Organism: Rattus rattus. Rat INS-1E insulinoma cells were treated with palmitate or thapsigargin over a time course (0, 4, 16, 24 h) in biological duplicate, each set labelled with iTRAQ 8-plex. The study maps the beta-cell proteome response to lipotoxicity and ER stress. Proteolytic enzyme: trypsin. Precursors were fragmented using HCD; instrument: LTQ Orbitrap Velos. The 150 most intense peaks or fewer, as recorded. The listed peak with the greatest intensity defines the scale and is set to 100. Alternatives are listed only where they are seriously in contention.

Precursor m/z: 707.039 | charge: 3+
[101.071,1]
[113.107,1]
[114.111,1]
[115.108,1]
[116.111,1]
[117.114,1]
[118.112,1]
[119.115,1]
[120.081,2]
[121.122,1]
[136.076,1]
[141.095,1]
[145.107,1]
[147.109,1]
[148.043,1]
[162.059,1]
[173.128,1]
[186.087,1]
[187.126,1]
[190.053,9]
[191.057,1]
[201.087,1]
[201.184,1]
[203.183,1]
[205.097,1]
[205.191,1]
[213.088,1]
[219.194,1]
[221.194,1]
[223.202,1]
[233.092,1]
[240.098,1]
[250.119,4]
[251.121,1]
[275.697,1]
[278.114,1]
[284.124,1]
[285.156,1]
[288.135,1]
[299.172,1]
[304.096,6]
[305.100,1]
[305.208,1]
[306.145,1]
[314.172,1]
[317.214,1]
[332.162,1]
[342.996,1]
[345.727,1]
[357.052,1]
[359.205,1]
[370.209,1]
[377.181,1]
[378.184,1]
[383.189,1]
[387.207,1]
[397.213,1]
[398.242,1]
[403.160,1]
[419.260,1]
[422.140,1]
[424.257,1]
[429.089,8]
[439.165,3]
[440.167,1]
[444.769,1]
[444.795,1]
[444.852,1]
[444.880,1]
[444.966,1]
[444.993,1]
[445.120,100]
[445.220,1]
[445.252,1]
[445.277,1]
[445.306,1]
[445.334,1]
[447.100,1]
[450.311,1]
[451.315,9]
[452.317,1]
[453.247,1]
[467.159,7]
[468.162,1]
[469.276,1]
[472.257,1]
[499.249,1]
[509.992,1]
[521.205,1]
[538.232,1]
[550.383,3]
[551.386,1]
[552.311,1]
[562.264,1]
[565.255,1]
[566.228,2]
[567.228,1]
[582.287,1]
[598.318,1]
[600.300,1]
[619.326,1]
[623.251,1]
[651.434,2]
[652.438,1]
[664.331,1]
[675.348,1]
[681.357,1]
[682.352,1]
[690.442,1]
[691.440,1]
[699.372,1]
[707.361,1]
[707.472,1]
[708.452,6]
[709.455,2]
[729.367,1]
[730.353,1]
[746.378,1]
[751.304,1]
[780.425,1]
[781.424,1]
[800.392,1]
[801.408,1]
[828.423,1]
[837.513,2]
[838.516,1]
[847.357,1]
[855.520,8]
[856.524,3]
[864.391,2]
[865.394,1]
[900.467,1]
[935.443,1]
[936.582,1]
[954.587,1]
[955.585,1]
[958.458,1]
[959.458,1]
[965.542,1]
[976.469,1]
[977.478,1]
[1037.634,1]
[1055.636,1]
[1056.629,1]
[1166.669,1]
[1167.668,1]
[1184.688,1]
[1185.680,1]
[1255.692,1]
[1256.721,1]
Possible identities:
  (ac)-M(ox)NYVGQLAETVFGTVK(itraq8) (99%)
Calculated monoisotopic mass: 2118.0974 Da
Share of listed intensity explained: 35%
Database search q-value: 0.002
From protein: phosphatidate phosphatase (Lpin3, A0A8I6AUU1)
Protein positions: 1-16
Order taken from the database: F12-G13
Explained peaks: 101.071: immonium Q; 113.107: reporter; 114.111: reporter; 115.108: reporter; 116.111: reporter; 117.114: reporter; 118.112: reporter; 119.115: reporter; 121.122: reporter; 136.076: immonium Y; 162.059: a1; 190.053: b1; 191.057: b1 13C; 240.098: b2-CH4SO; 275.697: y2^2; 285.156: VGQ internal; 288.135: FGT-H2O internal; 299.172: GQL internal; 304.096: b2; 305.100: b2 13C; 305.208: whole tag; 306.145: FGT internal; 314.172: LAE internal; 317.214: y3-H2O^2; 345.727: y4-H2O^2; 370.209: GQLA internal; 377.181: NYV internal; 378.184: NYV internal 13C; 398.242: VGQL internal; 403.160: b3-CH4SO; 419.260: y5-H2O^2; 439.165: a3; 440.167: a3 13C; 451.315: y1; 452.317: y1 13C; 467.159: b3; 468.162: b3 13C; 538.232: a4; 550.383: y2; 551.386: y2 13C; 566.228: b4; 567.228: b4 13C; 623.251: b5; 651.434: y3; 652.438: y3 13C; 690.442: y4-H2O; 691.440: y4-H2O 13C; 751.304: b6; 800.392: b7-CH4SO; 801.408: b7-CH4SO 13C; 837.513: y5-H2O; 838.516: y5-H2O 13C; 847.357: b7-NH3; 855.520: y5; 856.524: y5 13C; 864.391: b7; 865.394: b7 13C; 936.582: y6-H2O; 954.587: y6; 955.585: y6 13C; 1037.634: y7-H2O; 1055.636: y7; 1056.629: y7 13C; 1166.669: y8-H2O; 1167.668: y8-H2O 13C; 1184.688: y8; 1185.680: y8 13C